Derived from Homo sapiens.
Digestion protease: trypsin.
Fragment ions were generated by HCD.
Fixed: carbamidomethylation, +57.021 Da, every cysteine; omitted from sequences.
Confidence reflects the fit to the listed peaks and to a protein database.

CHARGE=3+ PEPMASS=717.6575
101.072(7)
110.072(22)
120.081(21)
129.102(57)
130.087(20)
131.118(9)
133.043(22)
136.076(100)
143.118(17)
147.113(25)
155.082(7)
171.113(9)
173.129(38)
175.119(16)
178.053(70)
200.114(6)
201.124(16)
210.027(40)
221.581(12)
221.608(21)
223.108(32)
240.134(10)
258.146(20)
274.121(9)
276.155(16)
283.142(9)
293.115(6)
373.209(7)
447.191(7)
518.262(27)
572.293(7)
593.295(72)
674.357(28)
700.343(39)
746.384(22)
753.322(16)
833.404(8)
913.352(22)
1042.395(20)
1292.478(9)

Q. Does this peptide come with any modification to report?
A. No.

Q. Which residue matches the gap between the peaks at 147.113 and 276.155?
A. Gap: 129.042 | Match: glutamate (E) | Residue mass: 129.043

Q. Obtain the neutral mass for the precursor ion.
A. The calculation (m/z − 1.00728) × 3 returns 2149.951 Da.

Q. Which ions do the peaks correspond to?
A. 147.11 is y1, 276.16 is y2, 593.30 is y5, 753.32 is y6, 913.35 is y7, 1042.40 is y8, 1292.48 is y10, 274.12 is b2, 746.38 is b7, 129.10 is y1-H2O, 130.09 is y1-NH3, 258.15 is y2-H2O, 221.61 is b4-NH3++, 155.08 is PG internal, 173.13 is TV-CO internal, 201.12 is TV internal, 293.12 is YE internal, 133.04 is immonium C(cam), 136.08 is immonium Y

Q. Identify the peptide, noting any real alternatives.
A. ICGKSTVISYECCPGYEK
Confidence: near certain, 99%
Runners-up: none found

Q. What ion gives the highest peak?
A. Peak m/z 136.076 -> immonium Y: the immonium ion of tyrosine.

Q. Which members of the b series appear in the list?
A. b2 and b7.

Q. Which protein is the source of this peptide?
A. Transforming growth factor-beta-induced protein ig-h3 (TGFBI, Q15582), residues 73 to 90.